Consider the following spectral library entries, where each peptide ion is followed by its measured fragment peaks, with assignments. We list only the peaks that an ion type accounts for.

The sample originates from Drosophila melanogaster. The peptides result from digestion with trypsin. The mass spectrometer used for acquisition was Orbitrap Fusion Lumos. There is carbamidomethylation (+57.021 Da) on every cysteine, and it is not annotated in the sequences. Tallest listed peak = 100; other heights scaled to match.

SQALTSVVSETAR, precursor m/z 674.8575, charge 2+
175.117	5 y1;
216.097	42 b2;
287.135	45 b3;
372.224	6 a4;
400.219	6 b4;
501.274	7 b5;
563.273	18 y5;
662.346	35 y6;
665.855	7 prec-H2O^2+;
761.409	16 y7;
848.443	68 y8;
949.492	100 y9;
1062.577	55 y10;
1133.605	85 y11
Chance of being right: 99%